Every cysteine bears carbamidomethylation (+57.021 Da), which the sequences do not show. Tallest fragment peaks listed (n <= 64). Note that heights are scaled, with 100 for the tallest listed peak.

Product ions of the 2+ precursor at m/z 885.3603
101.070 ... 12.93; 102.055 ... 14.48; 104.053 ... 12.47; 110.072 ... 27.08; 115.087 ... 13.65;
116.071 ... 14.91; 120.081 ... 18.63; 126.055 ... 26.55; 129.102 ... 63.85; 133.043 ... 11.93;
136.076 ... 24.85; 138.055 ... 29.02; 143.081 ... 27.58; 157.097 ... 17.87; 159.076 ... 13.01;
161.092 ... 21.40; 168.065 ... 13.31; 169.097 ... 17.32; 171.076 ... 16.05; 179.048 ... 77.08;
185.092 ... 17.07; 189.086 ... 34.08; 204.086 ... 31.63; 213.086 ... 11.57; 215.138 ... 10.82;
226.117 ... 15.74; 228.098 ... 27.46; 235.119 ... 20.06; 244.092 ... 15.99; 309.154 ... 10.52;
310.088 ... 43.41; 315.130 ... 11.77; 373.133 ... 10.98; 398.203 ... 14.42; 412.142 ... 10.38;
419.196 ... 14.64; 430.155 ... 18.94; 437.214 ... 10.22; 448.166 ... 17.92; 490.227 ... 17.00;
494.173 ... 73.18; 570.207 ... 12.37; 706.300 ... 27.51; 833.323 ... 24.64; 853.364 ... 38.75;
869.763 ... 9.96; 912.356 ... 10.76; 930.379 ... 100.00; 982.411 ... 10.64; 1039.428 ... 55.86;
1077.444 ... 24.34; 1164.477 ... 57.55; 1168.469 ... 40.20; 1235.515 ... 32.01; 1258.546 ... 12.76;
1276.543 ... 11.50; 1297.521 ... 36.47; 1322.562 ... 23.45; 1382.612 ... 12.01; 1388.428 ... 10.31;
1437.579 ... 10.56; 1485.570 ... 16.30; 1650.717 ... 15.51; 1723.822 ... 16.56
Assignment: STGSDSASFPHTTPSMC
Estimated probability: 0.99
Monoisotopic mass: 1768.7032 Da | Error: +1.6 ppm | Share of listed intensity explained: 49% | Cleavages seen: 11 of 16 | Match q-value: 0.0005 | Source protein: Poly(rC)-binding protein 2 (Pcbp2, Q61990) | Position in protein: 197-213 | Taxon: Mus musculus
Ion assignments:
101.070 ... 12.93 "?"; 102.055 ... 14.48 "?"; 104.053 ... 12.47 "imm M"; 110.072 ... 27.08 "imm H"; 115.087 ... 13.65 "?";
116.071 ... 14.91 "?"; 120.081 ... 18.63 "imm F"; 126.055 ... 26.55 "?"; 129.102 ... 63.85 "?"; 133.043 ... 11.93 "imm C(cam)";
136.076 ... 24.85 "?"; 138.055 ... 29.02 "?"; 143.081 ... 27.58 "?"; 157.097 ... 17.87 "internal-PS-CO"; 159.076 ... 13.01 "internal-TG";
161.092 ... 21.40 "a(2)"; 168.065 ... 13.31 "?"; 169.097 ... 17.32 "?"; 171.076 ... 16.05 "b(2)-H2O"; 179.048 ... 77.08 "y(1)";
185.092 ... 17.07 "internal-PS"; 189.086 ... 34.08 "b(2)"; 204.086 ... 31.63 "?"; 213.086 ... 11.57 "?"; 215.138 ... 10.82 "?";
226.117 ... 15.74 "?"; 228.098 ... 27.46 "b(3)-H2O"; 235.119 ... 20.06 "internal-PH"; 244.092 ... 15.99 "?"; 309.154 ... 10.52 "?";
310.088 ... 43.41 "y(2)"; 315.130 ... 11.77 "b(4)-H2O"; 373.133 ... 10.98 "?"; 398.203 ... 14.42 "?"; 412.142 ... 10.38 "?";
419.196 ... 14.64 "?"; 430.155 ... 18.94 "b(5)-H2O"; 437.214 ... 10.22 "internal-PHTT"; 448.166 ... 17.92 "b(5)"; 490.227 ... 17.00 "?";
494.173 ... 73.18 "y(4)"; 570.207 ... 12.37 "?"; 706.300 ... 27.51 "?"; 833.323 ... 24.64 "y(7)"; 853.364 ... 38.75 "?";
869.763 ... 9.96 "?"; 912.356 ... 10.76 "?"; 930.379 ... 100.00 "y(8)"; 982.411 ... 10.64 "?"; 1039.428 ... 55.86 "?";
1077.444 ... 24.34 "y(9)"; 1164.477 ... 57.55 "y(10)"; 1168.469 ... 40.20 "?"; 1235.515 ... 32.01 "y(11)"; 1258.546 ... 12.76 "?";
1276.543 ... 11.50 "b(13)"; 1297.521 ... 36.47 "?"; 1322.562 ... 23.45 "?"; 1382.612 ... 12.01 "?"; 1388.428 ... 10.31 "?";
1437.579 ... 10.56 "y(13)"; 1485.570 ... 16.30 "?"; 1650.717 ... 15.51 "?"; 1723.822 ... 16.56 "?"

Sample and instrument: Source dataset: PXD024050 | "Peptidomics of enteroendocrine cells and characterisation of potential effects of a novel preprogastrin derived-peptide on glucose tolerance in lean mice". The sample comes from Mus musculus. Peptidomics of mouse enteroendocrine cells (FACS-purified NeuroD1/YFP-positive cells), gastrointestinal tissue and primary intestinal culture supernatants to identify novel gut-derived peptides. Designs include regional comparison along the gut, basal versus forskolin/IBMX/glucose-stimulated secretion, and lean versus high fat diet-fed mice. Selected candidate peptides were then tested in vivo for effects on glucose tolerance. The peptides were not produced by a protease digestion step. The instrument used was Q Exactive.